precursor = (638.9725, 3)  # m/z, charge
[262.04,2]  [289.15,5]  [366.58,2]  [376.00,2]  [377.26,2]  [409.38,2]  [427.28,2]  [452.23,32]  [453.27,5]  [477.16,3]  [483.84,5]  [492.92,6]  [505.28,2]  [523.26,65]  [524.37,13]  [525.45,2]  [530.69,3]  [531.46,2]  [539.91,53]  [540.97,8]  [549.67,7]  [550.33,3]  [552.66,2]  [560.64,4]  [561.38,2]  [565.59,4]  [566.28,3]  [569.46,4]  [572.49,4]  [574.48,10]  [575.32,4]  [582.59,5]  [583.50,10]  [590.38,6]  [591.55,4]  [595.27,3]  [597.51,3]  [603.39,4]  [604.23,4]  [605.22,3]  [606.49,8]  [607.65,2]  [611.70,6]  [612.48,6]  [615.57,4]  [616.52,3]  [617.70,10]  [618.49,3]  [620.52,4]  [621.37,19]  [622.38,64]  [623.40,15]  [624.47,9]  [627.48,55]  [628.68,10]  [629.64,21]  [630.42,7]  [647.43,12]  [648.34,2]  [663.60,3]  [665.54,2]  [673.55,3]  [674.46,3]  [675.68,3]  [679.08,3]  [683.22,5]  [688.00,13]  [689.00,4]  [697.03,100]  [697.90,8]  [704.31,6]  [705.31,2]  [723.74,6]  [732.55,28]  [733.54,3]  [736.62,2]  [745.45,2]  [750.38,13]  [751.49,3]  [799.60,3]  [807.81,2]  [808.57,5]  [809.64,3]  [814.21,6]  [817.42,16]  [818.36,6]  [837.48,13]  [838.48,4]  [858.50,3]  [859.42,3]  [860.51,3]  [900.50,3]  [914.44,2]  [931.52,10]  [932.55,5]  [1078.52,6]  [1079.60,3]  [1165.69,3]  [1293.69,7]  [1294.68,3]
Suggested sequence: IPSEYGGLNM[Oxidation]SQVAYNR [high, 99%]
Mods: oxidation on M10
Chemical formula: C82H127N23O28S
Calculated monoisotopic mass: 1913.8942 Da
Precursor error: +0.8 ppm
Intensity explained: 60%
Backbone bonds with an ion: 11 of 16
Precursor neutral mass: 1913.896 Da
Peak annotations:
y2 289.15
b4 427.28
y3 452.23
y3 M+1 453.27
y4-H2O 505.28
y4 523.26
y4 M+1 524.37
b10++ 539.91
b11-H2O++ 574.48
b11++ 583.50
b5 590.38
y5 622.38
y5 M+1 623.40
b6 or b12++ 647.43
b13-H2O++ 688.00
b13++ 697.03
b7 704.31
b7 M+1 705.31
b14++ 732.55
y6 750.38
y6 M+1 751.49
b8 817.42
b8 M+1 818.36
y7 837.48
y7 M+1 838.48
b9 931.52
b9 M+1 932.55
b10 1078.52
b10 M+1 1079.60
b12 1293.69
b12 M+1 1294.68

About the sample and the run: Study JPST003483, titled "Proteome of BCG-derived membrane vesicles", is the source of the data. Sample organism: Mycobacterium tuberculosis variant bovis BCG. The proteomes of membrane vesicles (extracellular vesicles) from Mycobacterium bovis BCG were compared between two culture conditions: static culture in Sauton's medium, used for vaccine production, and planktonic culture in Mueller-Hinton II broth. Two samples came from each condition. Sample details: strain: BCG; material: membrane vesicles; extract: SDS-PAGE in-gel tryptic digest. Digestion enzyme: trypsin. For these measurements the instrument was LTQ Orbitrap Velos Pro. Fragments were measured at unit resolution, so match them within 0.5 m/z.